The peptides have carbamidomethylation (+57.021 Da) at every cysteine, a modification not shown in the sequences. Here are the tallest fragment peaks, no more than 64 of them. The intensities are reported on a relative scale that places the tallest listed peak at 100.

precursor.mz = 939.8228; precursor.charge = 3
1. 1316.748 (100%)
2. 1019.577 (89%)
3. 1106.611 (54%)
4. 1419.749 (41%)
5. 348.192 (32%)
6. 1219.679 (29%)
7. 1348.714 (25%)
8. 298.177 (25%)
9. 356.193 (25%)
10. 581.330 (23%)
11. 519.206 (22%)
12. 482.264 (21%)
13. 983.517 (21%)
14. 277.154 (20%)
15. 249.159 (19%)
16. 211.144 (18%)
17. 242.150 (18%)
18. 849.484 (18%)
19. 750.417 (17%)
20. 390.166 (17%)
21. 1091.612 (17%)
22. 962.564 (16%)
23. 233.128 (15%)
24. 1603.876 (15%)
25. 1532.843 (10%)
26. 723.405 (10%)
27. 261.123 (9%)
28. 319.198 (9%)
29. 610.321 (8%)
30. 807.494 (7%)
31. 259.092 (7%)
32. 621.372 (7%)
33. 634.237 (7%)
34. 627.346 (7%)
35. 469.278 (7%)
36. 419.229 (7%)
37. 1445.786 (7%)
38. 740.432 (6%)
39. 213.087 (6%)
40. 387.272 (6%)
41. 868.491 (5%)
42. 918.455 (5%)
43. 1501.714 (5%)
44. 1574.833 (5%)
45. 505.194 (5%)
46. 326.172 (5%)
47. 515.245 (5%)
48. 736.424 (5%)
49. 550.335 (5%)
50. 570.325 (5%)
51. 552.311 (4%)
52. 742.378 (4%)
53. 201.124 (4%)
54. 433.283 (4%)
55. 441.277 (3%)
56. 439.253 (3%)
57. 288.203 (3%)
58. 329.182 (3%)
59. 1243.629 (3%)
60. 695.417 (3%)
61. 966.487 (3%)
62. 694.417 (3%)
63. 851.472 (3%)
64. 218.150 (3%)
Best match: IQNLTGLQDPYEEPLSPDLIVYTAK
Confidence: high, 99%
Formula: C128H201N29O42
Calculated mass: 2816.4484 Da
Share of listed intensity explained: 65%
Precursor neutral mass: 2816.447 Da
Peak assignments:
y2+	218.150
y3+	319.198
y4+	482.264
y5+	581.330
y6+	694.417
y7+	807.494
y9+	1019.577
y10+	1106.611
y12+	1316.748
y13+	1445.786
y13++	723.405
y14+	1574.833
b2+	242.150
b3+	356.193
b4+	469.278
b5+	570.325
b6+	627.346
b7+	740.432
b8+	868.491
b9+	983.517
b11+	1243.629
b13+	1501.714
y2-NH3+	201.124
b5-H2O+	552.311
b6-NH3+	610.321
b8-NH3+	851.472
b9-NH3+	966.487
internal-PL	211.144
internal-DP	213.087
internal-PY-CO	233.128
internal-EE	259.092
internal-PY	261.123
internal-PLS	298.177
internal-PDL	326.172
internal-NLT	329.182
internal-PYE	390.166
internal-PDLI	439.253
internal-DPYE	505.194
internal-PYEE	519.206

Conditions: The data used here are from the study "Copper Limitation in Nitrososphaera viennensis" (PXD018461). The origin of the sample is Nitrososphaera viennensis EN76. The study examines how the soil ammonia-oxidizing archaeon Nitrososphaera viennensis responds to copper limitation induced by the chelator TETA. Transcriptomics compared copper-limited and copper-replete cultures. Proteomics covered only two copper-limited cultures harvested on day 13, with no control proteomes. Sample conditions: strain: EN76; material: cells; treatment: copper limitation (TETA chelator); time: 13 days; extract: TRIzol protein extract. Peptides were generated by digestion with trypsin. The instrument in this experiment was Q Exactive Plus. Processing: isotope clusters collapsed and converted to charge 1; other peaks left as measured.